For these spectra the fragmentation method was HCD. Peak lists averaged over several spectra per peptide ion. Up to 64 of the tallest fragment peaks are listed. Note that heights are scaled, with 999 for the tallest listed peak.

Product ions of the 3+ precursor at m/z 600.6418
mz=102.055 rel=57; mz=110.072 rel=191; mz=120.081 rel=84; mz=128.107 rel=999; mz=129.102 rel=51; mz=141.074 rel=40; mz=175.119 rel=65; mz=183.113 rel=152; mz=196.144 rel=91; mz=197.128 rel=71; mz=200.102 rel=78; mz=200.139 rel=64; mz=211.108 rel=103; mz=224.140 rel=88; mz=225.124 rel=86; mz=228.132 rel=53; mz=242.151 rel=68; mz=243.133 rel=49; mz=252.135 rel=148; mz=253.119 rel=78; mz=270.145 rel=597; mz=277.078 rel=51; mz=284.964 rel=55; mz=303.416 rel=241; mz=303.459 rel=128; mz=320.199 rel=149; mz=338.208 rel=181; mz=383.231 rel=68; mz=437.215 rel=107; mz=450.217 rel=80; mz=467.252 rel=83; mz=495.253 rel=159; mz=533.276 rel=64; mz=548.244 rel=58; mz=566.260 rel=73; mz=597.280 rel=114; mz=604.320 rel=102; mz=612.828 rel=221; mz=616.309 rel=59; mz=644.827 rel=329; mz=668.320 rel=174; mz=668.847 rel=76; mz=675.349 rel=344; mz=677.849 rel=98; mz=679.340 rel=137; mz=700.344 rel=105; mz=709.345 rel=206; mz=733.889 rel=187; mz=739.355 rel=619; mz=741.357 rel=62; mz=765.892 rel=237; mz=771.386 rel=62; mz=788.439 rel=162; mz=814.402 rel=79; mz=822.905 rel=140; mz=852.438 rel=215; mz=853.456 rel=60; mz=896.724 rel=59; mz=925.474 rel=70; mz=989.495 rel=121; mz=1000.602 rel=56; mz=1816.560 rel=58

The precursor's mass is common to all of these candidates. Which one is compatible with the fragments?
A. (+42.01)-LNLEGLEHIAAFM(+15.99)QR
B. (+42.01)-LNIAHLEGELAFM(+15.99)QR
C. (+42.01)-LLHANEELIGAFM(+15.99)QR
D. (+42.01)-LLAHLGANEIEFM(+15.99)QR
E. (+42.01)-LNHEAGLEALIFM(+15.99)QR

Pick A, (+42.01)-LNLEGLEHIAAFM(+15.99)QR. b and y ion matches: 15 for A, 9 for B, 5 for C, 4 for D and 6 for E.

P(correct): 99%
Fragment annotation: 175.119 y1 +R; 450.217 y3 +M(+15.99)Q; 597.280 y4 +F; 668.320 y5 +A; 739.355 y6 +A; 852.438 y7 +I; 989.495 y8 +H; 495.253 y8++; 616.309 y10++ +LE; 644.827 y11++ +G; 709.345 y12++ +E; 765.892 y13++ +L; 822.905 y14++ +N; 270.145 b2 +(+42.01)-LN; 383.231 b3 +L; 533.276 y4-CH4SO; 604.320 y5-CH4SO; 675.349 y6-CH4SO; 788.439 y7-CH4SO; 612.828 y11-CH4SO++; 700.344 y12-H2O++; 733.889 y13-CH4SO++; 814.402 y14-NH3++; 252.135 b2-H2O; 253.119 b2-NH3; 128.107 a1; 242.151 a2; 200.139 internal NL-CO; 225.124 internal LE-H2O; 228.132 internal NL; 243.133 internal LE; 437.215 internal GLEH; 102.055 Imm-E; 110.072 Imm-H; 120.081 Imm-F; 853.456 y7 isotope